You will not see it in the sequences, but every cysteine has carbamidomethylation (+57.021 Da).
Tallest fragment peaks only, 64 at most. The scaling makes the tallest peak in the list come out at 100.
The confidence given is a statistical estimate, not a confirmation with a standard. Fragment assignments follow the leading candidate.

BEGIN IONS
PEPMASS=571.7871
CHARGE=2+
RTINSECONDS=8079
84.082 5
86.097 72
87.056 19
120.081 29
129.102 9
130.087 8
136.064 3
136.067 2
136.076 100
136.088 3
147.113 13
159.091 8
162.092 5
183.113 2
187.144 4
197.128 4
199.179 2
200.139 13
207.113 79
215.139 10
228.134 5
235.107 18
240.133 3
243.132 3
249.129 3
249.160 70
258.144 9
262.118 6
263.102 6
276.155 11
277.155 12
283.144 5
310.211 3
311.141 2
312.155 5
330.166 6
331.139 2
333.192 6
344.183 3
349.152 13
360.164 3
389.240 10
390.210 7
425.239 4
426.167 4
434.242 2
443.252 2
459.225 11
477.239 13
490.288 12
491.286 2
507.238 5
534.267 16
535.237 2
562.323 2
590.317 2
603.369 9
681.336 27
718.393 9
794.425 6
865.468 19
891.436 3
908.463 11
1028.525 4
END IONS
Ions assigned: y1 +K = 147.11, y2 +W = 333.19, y3 +G = 390.21, y4 +S = 477.24, y5 +G = 534.27, y6 +F = 681.34, y7 +I = 794.43, y8 +N = 908.46, b2 +SF = 235.11, b3 +N = 349.15, y1-H2O = 129.10, y1-NH3 = 130.09, y8-NH3 = 891.44, b3-H2O = 331.14, a2 = 207.11, internal NI-CO = 200.14, internal NI = 228.13, internal FN = 262.12, imm(K-NH3) = 84.08, imm(L/I) = 86.10, imm(N) = 87.06, imm(F) = 120.08, imm(W) = 159.09
Candidate peptides:
#1 SFNIFGSGWK [very high]
Formula: C55H75N13O14 | Theoretical neutral mass: 1141.5556 Da | Precursor error: +3.5 ppm | Matched intensity: 51% | Bond coverage: 8 of 9 | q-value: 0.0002 | Protein's organism: Caenorhabditis elegans | Measured neutral mass: 1141.560 Da | Order taken from the database: S1-F2
Further peaks fit a co-eluting peptide: LYFDITLEK (2+, m/z 571.31): y2 = 276.16, b2 = 277.16, y3 = 389.24, y4 = 490.29, y5 = 603.37, y6 = 718.39, y7 = 865.47, y8 = 1028.53

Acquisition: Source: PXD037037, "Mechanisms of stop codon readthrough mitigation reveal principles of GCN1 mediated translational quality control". Organisms in this study: Caenorhabditis elegans and Homo sapiens. The sample was digested using trypsin. Mass spectrometer: Q Exactive HF. Fragmentation method: HCD.